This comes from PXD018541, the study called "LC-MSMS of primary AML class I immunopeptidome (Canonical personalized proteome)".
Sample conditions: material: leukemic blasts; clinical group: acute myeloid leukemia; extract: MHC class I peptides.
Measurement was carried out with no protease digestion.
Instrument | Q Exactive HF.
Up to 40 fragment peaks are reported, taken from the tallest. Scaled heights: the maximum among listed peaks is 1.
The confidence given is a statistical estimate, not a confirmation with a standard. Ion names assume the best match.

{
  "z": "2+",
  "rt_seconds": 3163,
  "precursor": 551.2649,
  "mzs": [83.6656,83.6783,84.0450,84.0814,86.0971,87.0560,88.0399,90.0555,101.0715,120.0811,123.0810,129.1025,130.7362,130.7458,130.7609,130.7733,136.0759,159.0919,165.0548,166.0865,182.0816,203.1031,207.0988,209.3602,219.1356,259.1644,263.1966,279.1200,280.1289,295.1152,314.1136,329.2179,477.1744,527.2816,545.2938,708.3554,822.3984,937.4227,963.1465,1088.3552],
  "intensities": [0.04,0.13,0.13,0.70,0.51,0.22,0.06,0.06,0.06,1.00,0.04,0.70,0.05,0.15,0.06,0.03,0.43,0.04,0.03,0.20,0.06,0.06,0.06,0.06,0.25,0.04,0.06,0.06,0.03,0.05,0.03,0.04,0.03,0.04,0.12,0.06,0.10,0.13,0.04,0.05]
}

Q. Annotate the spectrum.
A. 166.0865 [y1] | 280.1289 [y2] | 329.2179 [b3] | 545.2938 [b5] | 708.3554 [b6] | 822.3984 [b7] | 527.2816 [b5-H2O] | 84.0450 [E-H2O immonium] | 84.0814 [K-NH3 immonium] | 86.0971 [L/I immonium] | 87.0560 [N immonium] | 120.0811 [F immonium] | 136.0759 [Y immonium]

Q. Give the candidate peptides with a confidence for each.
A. KSLSEYNNF
Estimated confidence: near certain

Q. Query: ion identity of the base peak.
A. At m/z 120.0811: F immonium, corresponding to the immonium ion of phenylalanine.

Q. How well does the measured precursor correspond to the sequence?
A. From the calculated m/z, 551.2642, an error of +1.3 ppm follows.

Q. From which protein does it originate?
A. DNA-directed RNA polymerase II subunit RPB1 (POLR2A, P24928), residues 758 to 766.